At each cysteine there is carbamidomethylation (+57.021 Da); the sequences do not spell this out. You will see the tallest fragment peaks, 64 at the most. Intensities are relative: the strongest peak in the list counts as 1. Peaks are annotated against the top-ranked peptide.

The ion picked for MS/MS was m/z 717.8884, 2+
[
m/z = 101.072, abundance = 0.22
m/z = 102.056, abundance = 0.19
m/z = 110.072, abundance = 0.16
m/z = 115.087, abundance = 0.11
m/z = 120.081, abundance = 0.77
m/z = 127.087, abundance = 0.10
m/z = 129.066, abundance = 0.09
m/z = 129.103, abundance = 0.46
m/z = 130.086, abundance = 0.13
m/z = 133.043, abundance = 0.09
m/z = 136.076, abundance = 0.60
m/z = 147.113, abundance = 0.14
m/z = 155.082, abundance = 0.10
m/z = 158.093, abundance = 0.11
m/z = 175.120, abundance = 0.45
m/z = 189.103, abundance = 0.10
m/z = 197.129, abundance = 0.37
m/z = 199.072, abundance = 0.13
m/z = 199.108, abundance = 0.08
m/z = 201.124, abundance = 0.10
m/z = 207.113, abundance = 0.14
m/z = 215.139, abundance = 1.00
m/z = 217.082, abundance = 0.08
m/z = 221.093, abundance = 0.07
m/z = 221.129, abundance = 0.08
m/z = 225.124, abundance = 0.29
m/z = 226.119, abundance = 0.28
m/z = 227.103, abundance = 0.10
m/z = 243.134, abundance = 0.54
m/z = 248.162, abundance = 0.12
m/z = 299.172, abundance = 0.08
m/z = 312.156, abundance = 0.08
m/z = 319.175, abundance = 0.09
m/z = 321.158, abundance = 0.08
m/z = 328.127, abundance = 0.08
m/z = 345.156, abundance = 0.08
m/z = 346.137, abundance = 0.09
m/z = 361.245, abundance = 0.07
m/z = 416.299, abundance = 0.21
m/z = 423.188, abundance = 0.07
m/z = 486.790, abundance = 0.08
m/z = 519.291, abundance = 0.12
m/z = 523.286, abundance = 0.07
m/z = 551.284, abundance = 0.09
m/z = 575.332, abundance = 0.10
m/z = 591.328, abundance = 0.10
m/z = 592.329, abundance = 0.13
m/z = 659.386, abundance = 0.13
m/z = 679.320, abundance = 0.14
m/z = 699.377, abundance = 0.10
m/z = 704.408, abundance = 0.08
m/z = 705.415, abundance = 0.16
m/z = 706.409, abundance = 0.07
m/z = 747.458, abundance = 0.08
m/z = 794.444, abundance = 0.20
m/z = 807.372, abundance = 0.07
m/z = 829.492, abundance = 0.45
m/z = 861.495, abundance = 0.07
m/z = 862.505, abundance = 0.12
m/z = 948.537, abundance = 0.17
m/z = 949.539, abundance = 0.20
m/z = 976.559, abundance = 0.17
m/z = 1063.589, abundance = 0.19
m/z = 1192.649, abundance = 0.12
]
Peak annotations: 101.072 = internal GA-CO, 102.056 = a1, 120.081 = immonium F, 129.066 = internal GA, 158.093 = y1-NH3, 175.120 = y1, 199.072 = internal ES-H2O, 215.139 = a2, 217.082 = internal ES, 225.124 = b2-H2O, 243.134 = b2, 299.172 = internal LGGA, 416.299 = y3, 659.386 = y6, 699.377 = y7-NH3, 829.492 = y8, 976.559 = y9, 1063.589 = y10, 1192.649 = y11
Hits:
1) ELESFLGGADKIR: 0.90
Elemental formula: C63H103N17O21
Theoretical neutral mass: 1433.7514 Da
Mass error: +7.5 ppm
Share of listed intensity explained: 47%
Backbone bonds with an ion: 7 of 12
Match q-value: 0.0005
Protein's organism: Neurospora crassa
Order not fixed by the main ion series: E1-L2, L6-G7, G8-D10, K11-I12

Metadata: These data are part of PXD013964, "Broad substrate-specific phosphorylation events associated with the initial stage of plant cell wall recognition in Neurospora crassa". Sample source (organism): Neurospora crassa. Conditions of this sample: strain: FGSC 2489; genotype: wild type; medium: Vogel's salts, pre-grown on 2% sucrose; treatment: D-galacturonic acid + L-rhamnose; dose: 1 mM each; time: 2 minute. The sample was digested using trypsin. Instrument: Q Exactive.